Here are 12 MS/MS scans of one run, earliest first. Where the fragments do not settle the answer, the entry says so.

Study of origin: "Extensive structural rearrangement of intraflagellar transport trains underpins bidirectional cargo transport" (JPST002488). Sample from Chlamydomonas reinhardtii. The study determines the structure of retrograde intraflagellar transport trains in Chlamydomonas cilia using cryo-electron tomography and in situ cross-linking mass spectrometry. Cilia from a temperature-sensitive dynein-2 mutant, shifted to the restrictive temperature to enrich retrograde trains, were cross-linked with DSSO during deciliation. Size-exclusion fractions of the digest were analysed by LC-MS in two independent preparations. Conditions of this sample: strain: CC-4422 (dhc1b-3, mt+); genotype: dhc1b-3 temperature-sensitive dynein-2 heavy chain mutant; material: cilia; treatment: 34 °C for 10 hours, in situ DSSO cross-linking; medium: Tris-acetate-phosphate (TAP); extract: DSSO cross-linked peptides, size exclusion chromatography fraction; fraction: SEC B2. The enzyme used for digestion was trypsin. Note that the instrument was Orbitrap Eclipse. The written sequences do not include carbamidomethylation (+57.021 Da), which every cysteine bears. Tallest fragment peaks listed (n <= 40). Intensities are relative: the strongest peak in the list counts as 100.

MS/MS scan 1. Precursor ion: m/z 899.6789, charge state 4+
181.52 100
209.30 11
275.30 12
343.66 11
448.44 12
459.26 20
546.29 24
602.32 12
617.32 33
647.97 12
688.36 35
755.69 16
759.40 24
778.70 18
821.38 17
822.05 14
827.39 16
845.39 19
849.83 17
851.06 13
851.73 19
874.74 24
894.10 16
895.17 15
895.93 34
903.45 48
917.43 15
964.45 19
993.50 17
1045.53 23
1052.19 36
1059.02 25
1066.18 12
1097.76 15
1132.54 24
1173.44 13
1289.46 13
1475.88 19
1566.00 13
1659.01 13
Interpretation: ILAQYCGRPLPHEISSYMM[+15.9949]SEAAAGSAAASPSGAK
Reliability: 85%
Alternatives: n/a
Error: -1.1 ppm | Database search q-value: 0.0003
Annotated peaks: 459.26 -> y5+ | 546.29 -> y6+ | 617.32 -> y7+ | 688.36 -> y8+ | 759.40 -> y9+ | 903.45 -> y11+ | 1045.53 -> y13+ | 993.50 -> b17++ | 1059.02 -> b18++ | 1132.54 -> b19++ | 827.39 -> b21+++ | 851.06 -> b22+++ | 874.74 -> b23+++ | 917.43 -> b25+++ | 895.17 -> precursor-H2O++++

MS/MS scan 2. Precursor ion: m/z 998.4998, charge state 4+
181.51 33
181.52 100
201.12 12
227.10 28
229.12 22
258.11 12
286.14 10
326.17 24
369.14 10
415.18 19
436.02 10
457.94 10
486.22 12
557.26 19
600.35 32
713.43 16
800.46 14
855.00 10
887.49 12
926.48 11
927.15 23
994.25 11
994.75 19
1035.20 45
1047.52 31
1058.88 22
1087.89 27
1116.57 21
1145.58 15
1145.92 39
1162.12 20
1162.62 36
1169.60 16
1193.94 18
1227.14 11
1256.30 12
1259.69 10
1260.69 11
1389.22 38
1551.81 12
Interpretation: VEGEAASSSAPEVPVEEPGKGANKFTYLVCSSLGGPLTR
Reliability: 90%
Alternatives: n/a
Error: +0.5 ppm | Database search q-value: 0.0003
Annotated peaks: 600.35 -> y6+ | 713.43 -> y7+ | 800.46 -> y8+ | 887.49 -> y9+ | 1047.52 -> y10+ | 1259.69 -> y12+ | 1162.12 -> y22++ | 1389.22 -> y26++ | 926.48 -> y26+++ | 1551.81 -> y29++ | 1116.57 -> y32+++ | 1145.58 -> y33+++ | 229.12 -> b2+ | 286.14 -> b3+ | 415.18 -> b4+ | 486.22 -> b5+ | 557.26 -> b6+ | 201.12 -> a2+ | 994.25 -> precursor-NH3++++ | 258.11 -> int GEA | 326.17 -> int PEV | 1145.92 -> y33+++ iso1 | 1162.62 -> y22++ iso1 | 1260.69 -> y12+ iso1

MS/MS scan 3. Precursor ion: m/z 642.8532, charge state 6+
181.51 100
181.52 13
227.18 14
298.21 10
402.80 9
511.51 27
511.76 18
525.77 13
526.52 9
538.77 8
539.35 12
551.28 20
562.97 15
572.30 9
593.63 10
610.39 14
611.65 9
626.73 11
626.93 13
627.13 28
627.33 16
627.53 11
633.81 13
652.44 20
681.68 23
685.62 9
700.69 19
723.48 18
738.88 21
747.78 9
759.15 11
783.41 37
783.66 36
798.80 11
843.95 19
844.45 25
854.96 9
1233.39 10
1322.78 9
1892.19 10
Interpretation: LLALQLAPPPRTPPSVTGPDGSPLPLHVLAHQMSMGR
Reliability: 90%
Alternatives: n/a
Error: +1.4 ppm | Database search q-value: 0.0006
Annotated peaks: 633.81 -> y11++ | 738.88 -> y13++ | 843.95 -> y15++ | 562.97 -> y15+++ | 681.68 -> y19+++ | 700.69 -> y20+++ | 227.18 -> b2+ | 298.21 -> b3+ | 539.35 -> b5+ | 652.44 -> b6+ | 723.48 -> b7+ | 844.45 -> y15++ iso1

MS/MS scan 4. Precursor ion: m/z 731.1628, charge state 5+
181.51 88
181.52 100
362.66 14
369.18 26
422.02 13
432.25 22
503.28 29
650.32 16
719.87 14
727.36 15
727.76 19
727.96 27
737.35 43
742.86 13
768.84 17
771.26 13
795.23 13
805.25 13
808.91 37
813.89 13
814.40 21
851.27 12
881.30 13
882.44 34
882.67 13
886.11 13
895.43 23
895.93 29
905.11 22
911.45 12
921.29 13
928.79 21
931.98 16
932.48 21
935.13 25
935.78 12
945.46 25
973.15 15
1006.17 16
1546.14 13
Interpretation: VKDFIM[+15.9949]DFDKLNSGYVFPNHFLSALSM[+15.9949]AGIDK
Reliability: 90%
Alternatives: n/a
Error: -0.4 ppm | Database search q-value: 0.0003
Annotated peaks: 432.25 -> y4+ | 503.28 -> y5+ | 650.32 -> y6+ | 737.35 -> y7+ | 369.18 -> y7++ | 808.91 -> y15++ | 882.44 -> y16++ | 931.98 -> y17++ | 813.89 -> b14++ | 895.43 -> b15++ | 727.76 -> precursor-NH3^5 | 727.96 -> precursor-NH3^5 iso1 | 814.40 -> b14++ iso1 | 895.93 -> b15++ iso1 | 932.48 -> y17++ iso1

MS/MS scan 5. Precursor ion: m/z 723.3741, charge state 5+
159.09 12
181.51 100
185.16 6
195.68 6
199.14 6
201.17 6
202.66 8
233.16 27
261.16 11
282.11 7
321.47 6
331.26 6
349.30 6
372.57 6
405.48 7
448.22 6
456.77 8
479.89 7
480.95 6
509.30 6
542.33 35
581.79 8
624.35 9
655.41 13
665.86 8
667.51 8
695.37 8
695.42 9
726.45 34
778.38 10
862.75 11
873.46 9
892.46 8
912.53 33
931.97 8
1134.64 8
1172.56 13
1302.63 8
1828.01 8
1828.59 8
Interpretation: FISAMDIHPTKDIIATVSEDCSLGVWALPIGGAK
Reliability: 60%
Alternatives: n/a
Annotated peaks: 542.33 -> y6+ | 655.41 -> y7+ | 726.45 -> y8+ | 912.53 -> y9+ | 456.77 -> y9++ | 261.16 -> b2+ | 778.38 -> b7+ | 233.16 -> a2+ | 159.09 -> Imm-W

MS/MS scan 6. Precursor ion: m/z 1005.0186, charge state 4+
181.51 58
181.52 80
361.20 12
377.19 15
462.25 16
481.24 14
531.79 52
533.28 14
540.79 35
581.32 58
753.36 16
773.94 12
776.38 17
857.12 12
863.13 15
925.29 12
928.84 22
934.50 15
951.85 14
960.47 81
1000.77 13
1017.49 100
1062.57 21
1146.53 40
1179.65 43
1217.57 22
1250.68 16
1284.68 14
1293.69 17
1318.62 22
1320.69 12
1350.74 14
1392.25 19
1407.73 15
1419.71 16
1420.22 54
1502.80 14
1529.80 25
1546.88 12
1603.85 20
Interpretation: ARPDANQLLTVPAVVPHVQSYLESLTAEGPSGWATWR
Reliability: 90%
Alternatives: n/a
Error: -2.3 ppm | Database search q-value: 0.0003
Annotated peaks: 361.20 -> y2+ | 462.25 -> y3+ | 533.28 -> y4+ | 776.38 -> y6+ | 960.47 -> y8+ | 1017.49 -> y9+ | 1146.53 -> y10+ | 1217.57 -> y11+ | 1318.62 -> y12+ | 1419.71 -> y26++ | 753.36 -> b7+ | 377.19 -> b7++ | 540.79 -> b10++ | 1179.65 -> b11+ | 1293.69 -> b24++ | 1062.57 -> b10-H2O+ | 531.79 -> b10-H2O++ | 581.32 -> b11-H2O++ | 1284.68 -> b24-H2O++ | 1392.25 -> b26-NH3++ | 1000.77 -> precursor-NH3++++

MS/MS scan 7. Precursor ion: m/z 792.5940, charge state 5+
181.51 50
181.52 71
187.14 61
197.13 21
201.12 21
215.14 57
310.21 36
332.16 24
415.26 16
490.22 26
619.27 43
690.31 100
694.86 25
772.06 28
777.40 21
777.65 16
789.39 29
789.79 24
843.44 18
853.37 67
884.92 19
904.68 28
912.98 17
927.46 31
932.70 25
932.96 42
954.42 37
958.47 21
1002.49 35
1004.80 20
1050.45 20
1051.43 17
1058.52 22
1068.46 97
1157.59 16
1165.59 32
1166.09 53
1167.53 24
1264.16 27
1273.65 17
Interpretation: LTLSGAEPVHAALLDLHNAYQDLTFTVNTYAEEEGR
Reliability: 90%
Alternatives: n/a
Error: -1.2 ppm | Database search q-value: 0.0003
Annotated peaks: 490.22 -> y4+ | 619.27 -> y5+ | 690.31 -> y6+ | 853.37 -> y7+ | 954.42 -> y8+ | 1068.46 -> y9+ | 1167.53 -> y10+ | 215.14 -> b2+ | 415.26 -> b4+ | 1165.59 -> b22++ | 777.40 -> b22+++ | 1050.45 -> y9-H2O+ | 1051.43 -> y9-NH3+ | 197.13 -> b2-H2O+ | 310.21 -> b3-H2O+ | 1264.16 -> b24-NH3++ | 187.14 -> a2+ | 201.12 -> int LS | 1166.09 -> b22++ iso1

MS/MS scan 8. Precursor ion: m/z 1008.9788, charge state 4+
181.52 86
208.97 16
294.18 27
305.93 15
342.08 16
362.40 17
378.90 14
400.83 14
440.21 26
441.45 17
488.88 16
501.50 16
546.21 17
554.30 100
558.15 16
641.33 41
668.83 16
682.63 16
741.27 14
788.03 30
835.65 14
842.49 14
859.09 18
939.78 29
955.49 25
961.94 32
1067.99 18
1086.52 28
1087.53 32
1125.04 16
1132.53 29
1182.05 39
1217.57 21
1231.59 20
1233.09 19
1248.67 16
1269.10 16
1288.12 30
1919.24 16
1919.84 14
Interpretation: SQSNQALVDLHHFMEANPNIDVLNQMMSQVSPYFK
Reliability: 60%
Alternatives: n/a
Annotated peaks: 294.18 -> y2+ | 554.30 -> y4+ | 641.33 -> y5+ | 955.49 -> y8+ | 1086.52 -> y9+ | 1217.57 -> y10+ | 961.94 -> b17++ | 788.03 -> b21+++ | 440.21 -> y3-NH3+ | 1087.53 -> y9+ iso1

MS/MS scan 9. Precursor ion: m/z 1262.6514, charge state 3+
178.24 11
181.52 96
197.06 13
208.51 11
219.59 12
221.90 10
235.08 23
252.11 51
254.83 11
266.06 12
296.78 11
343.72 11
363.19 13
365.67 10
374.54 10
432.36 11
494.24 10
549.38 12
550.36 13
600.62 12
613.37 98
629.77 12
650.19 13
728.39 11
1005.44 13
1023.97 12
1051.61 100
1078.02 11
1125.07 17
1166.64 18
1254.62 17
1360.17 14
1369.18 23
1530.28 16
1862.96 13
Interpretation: NHLEECLAFGRPLLIENIEEELDPLLDPVLER
Reliability: 60%
Alternatives: n/a
Annotated peaks: 613.37 -> y5+ | 728.39 -> y6+ | 1051.61 -> y9+ | 1166.64 -> y10+ | 252.11 -> b2+ | 494.24 -> b4+ | 1125.07 -> b19++ | 235.08 -> b2-NH3+

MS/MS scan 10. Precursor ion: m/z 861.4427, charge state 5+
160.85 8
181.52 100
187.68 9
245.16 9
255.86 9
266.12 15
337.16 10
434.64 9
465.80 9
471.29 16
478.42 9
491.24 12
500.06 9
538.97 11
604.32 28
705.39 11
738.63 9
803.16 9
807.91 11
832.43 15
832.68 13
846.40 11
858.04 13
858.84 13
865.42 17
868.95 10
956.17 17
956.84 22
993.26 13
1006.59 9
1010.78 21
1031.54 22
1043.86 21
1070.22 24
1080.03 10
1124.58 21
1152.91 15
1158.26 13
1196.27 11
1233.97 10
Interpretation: HQAPGILDTYDNLYNFFLNRVRDNLHVVLCFSPVGAK
Reliability: 90%
Alternatives: n/a
Error: -0.6 ppm | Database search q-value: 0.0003
Annotated peaks: 471.29 -> y5+ | 705.39 -> y7+ | 865.42 -> y8+ | 1031.54 -> y26+++ | 1196.27 -> y30+++ | 1233.97 -> y31+++ | 266.12 -> b2+ | 337.16 -> b3+ | 491.24 -> b5+ | 604.32 -> b6+ | 832.43 -> b8+ | 858.04 -> precursor-NH3^5

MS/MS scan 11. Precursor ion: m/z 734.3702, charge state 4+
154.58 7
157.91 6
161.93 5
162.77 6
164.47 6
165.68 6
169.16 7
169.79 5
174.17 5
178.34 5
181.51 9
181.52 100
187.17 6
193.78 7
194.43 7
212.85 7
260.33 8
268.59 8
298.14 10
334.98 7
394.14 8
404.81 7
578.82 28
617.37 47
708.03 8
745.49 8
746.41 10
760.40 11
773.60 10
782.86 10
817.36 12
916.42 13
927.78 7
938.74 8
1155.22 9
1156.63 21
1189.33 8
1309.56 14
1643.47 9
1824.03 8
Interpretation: ATDVEETAVMFDIAALTPAELEPILM[+15.9949]K
Reliability: 60%
Alternatives: n/a
Annotated peaks: 617.37 -> y5+ | 746.41 -> y6+ | 1156.63 -> y10+ | 578.82 -> y10++ | 817.36 -> b8+ | 916.42 -> b9+ | 1309.56 -> b12+ | 298.14 -> int PAE | 394.14 -> int MFD

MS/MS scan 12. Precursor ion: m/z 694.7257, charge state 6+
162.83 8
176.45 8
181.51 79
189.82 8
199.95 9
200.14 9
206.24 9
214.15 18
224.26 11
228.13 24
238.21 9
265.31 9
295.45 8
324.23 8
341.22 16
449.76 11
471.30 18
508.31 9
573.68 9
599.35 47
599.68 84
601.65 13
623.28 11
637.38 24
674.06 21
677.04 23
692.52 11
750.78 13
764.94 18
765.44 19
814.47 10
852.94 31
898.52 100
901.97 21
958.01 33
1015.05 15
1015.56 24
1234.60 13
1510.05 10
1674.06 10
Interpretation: FPLLPIEQLHGCLADPLLVQLPAVLALVHEALDVHRR
Reliability: 60%
Alternatives: n/a
Annotated peaks: 764.94 -> y13++ | 814.47 -> y14++ | 898.52 -> y16++ | 599.35 -> y16+++ | 471.30 -> b4+ | 852.94 -> b15++ | 958.01 -> b17++ | 324.23 -> int PLL | 341.22 -> int LVQ | 599.68 -> y16+++ iso1 | 765.44 -> y13++ iso1